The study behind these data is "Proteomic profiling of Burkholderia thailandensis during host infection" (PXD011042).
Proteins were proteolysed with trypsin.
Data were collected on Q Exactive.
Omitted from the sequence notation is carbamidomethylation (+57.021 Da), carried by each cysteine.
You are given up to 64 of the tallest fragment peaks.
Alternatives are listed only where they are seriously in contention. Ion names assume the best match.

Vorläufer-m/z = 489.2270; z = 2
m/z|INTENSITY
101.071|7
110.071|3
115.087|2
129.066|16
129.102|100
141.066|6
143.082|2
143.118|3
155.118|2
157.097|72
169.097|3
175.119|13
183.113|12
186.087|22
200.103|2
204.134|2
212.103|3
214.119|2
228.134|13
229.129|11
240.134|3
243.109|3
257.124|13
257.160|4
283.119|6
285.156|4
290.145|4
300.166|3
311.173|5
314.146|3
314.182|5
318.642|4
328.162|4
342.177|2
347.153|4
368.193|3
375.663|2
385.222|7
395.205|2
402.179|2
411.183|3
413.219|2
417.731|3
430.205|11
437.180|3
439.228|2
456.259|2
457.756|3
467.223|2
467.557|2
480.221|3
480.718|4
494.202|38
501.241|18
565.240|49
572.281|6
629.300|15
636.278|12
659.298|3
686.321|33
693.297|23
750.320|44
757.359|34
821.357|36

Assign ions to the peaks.
175.119 [y1]; 290.145 [y2]; 437.180 [y3]; 494.202 [y4]; 565.240 [y5]; 636.278 [y6]; 318.642 [y6^2+]; 693.297 [y7]; 347.153 [y7^2+]; 750.320 [y8]; 375.663 [y8^2+]; 821.357 [y9]; 411.183 [y9^2+]; 157.097 [b2]; 228.134 [b3]; 285.156 [b4]; 342.177 [b5]; 430.205 [y4-64]; 501.241 [y5-64]; 572.281 [y6-64]; 629.300 [y7-64]; 686.321 [y8-64]; 757.359 [y9-64]; 402.179 [y9-18^2+]; 395.205 [b6-18]; 129.102 [a2]; 257.160 [a4]; 314.182 [a5]; 480.221 [prec-18^2+]; 480.718 [prec-17^2+]; 101.071 [int(AG-28)]; 115.087 [int(AA-28)]; 129.066 [int(AG)]; 143.082 [int(AA)]; 186.087 [int(AGG)]; 200.103 [int(GAA)]; 257.124 [int(AGGA)]

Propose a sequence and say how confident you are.
GVAGGAAGM(ox)DR
Conf.: 99%

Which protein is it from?
Uridylate kinase (pyrH, Q2SWZ6, Burkholderia thailandensis), residues 59 to 69.